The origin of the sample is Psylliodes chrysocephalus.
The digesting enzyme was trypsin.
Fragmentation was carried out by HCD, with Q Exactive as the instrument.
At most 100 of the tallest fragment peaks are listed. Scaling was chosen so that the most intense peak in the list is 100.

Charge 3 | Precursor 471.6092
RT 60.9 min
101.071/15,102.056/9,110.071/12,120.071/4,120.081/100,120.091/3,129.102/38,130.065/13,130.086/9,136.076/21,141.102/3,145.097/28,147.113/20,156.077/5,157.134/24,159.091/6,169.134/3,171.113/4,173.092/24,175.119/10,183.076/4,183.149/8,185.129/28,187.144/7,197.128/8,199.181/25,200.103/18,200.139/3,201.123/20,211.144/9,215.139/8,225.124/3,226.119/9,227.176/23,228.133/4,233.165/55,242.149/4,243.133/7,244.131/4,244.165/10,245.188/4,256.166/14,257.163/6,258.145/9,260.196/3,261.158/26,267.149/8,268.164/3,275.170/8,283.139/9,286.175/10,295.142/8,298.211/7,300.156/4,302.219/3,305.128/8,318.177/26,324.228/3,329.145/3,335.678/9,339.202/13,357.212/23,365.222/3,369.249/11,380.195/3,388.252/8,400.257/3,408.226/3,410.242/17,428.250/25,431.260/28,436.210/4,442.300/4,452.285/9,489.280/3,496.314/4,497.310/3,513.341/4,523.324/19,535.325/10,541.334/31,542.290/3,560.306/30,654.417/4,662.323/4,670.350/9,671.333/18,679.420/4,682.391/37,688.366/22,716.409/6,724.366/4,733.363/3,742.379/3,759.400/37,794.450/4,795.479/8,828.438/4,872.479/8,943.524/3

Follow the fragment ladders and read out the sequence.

Precursor: m/z 471.6092; charge: 3+; neutral mass: 1411.806 Da.

In the y series, reading runs from the C-terminus and begins at water plus a proton (19.018):
y1 147.113: +128.095 = K
y2 261.158: +114.045 = N
y3 318.177: +57.019 = G
y4 431.260: +113.083 = L/I
y5 560.306: +129.046 = E
y6 688.366: +128.060 = Q
y7 759.400: +71.034 = A
y8 872.479: +113.079 = L/I
y9 943.524: +71.045 = A
Subtracting the last y ion from MH+: 469.29 = a stretch that the mass alone does not identify

b series, N-terminal end first, starting from the mass of a proton (1.007):
b2 173.092: +172.085 = perhaps A + T (order unknown)
b3 286.175: +113.083 = L/I
b4 357.212: +71.037 = A
b6 541.334: +184.122 = perhaps A + L/I (order unknown)
b7 654.417: +113.083 = L/I

b 357.212 plus y 943.524 differs from the neutral mass plus two protons by 113.08 = L/I

Partial sequence: <gap 172.085>LALALAQELGNK. L stands for leucine or isoleucine, which have the same mass.

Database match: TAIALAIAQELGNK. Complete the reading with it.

TA accounts for the 172.085 gap (calc. 172.085).
Whole peptide: calculated 1411.803 Da, measured 1411.806.

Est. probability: 0.99
Fragment matches: 147.113 y1 | 261.158 y2 | 318.177 y3 | 431.260 y4 | 560.306 y5 | 688.366 y6 | 759.400 y7 | 872.479 y8 | 943.524 y9 | 173.092 b2 | 286.175 b3 | 357.212 b4 | 541.334 b6 | 654.417 b7 | 129.102 y1-18 | 130.086 y1-17 | 244.131 y2-17 | 542.290 y5-18 | 670.350 y6-18 | 671.333 y6-17 | 335.678 y6-18^2 | 742.379 y7-17 | 268.164 b3-18 | 339.202 b4-18 | 452.285 b5-18 | 523.324 b6-18 | 145.097 a2 | 513.341 a6 | 256.166 int AIA | 298.211 int IAL | 300.156 int ELG | 329.145 int AQE | 369.249 int AIAL | 101.071 Q immonium | 102.056 E immonium